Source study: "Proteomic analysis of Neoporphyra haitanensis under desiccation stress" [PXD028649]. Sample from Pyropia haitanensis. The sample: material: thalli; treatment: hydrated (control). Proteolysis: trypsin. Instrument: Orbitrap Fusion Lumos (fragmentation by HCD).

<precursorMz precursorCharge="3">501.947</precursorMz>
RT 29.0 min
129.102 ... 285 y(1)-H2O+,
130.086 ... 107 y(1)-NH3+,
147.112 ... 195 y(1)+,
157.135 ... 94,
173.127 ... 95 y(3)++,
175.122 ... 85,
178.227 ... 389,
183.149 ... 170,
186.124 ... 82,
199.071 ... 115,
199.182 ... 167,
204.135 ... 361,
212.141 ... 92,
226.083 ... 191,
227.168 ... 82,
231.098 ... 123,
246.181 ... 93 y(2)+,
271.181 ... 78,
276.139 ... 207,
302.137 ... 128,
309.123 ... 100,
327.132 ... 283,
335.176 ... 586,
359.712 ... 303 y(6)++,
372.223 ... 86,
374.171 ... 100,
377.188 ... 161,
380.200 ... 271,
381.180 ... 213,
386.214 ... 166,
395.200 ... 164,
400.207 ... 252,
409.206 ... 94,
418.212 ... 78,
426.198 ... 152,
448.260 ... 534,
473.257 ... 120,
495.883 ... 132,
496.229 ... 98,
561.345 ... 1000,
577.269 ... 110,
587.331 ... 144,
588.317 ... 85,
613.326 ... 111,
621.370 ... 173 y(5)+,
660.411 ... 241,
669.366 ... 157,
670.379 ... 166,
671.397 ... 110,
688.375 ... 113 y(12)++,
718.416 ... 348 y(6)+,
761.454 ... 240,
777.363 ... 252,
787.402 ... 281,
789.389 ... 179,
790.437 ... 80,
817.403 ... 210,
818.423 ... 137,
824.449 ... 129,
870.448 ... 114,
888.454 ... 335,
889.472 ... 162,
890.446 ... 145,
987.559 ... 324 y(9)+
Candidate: AGIM[Oxidation]KPTAPFEVVK
ID confidence: 90%
Modifications: oxidation on M4; Formula: C69H114N16O19S; Calculated monoisotopic mass: 1502.8167 Da; Explained intensity: 16%; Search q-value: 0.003; Measured neutral mass: 1502.819 Da; Order not shown by the fragments: A1-G2, I3-K5, P6-A8, F10-E11